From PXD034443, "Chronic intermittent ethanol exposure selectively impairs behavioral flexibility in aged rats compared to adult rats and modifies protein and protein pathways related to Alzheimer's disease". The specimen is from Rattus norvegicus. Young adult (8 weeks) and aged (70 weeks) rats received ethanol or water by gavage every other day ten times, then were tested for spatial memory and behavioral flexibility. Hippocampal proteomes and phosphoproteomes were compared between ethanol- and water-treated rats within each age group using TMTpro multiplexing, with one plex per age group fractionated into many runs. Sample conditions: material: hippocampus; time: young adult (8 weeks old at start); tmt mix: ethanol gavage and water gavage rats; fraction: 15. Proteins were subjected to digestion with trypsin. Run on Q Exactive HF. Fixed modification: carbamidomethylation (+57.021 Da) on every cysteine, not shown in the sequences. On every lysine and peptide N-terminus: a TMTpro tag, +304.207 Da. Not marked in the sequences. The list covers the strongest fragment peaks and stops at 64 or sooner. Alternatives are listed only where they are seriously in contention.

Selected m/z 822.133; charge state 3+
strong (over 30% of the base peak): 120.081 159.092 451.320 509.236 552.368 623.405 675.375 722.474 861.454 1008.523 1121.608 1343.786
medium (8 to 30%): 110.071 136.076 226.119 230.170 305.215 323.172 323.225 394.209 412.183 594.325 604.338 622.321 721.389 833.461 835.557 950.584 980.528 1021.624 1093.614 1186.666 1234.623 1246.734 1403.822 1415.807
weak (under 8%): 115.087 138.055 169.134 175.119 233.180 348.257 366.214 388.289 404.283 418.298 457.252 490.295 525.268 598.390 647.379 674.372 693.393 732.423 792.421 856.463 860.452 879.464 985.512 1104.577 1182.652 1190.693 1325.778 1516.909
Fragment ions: 1343.79 [y10] | 1008.52 [b6] | 1121.61 [b7] | 675.38 [b4] | 861.45 [b5] | 509.24 [PPQAD internal] | 120.08 [immonium F] | 159.09 [immonium W] | 623.41 [y3] | 451.32 [y1] | 722.47 [y4] | 552.37 [y2] | 622.32 [PPQADI internal] | 604.34 [b3] | 1246.73 [y9] | 833.46 [a5] | 980.53 [a6] | 394.21 [PPQA internal] | 1093.61 [a7] | 323.17 [PPQ internal] | 950.58 [y6] | 412.18 [PQAD internal] | 835.56 [y5] | 305.22 [intact tag] | 1021.62 [y7] | 226.12 [PQ internal] | 1325.78 [y10-H2O] | 647.38 [a4] | 490.30 [b2] | 1104.58 [b7-NH3] | 525.27 [PQADI internal]
What it could be: {"GQNAWFLPPQADIVATK": "confident"}
Chemical formula: C102[13C]14H180N24[15N]4O30; From protein: Amino acid transporter heavy chain SLC3A2 (Slc3a2, Q794F9); Location: 207-223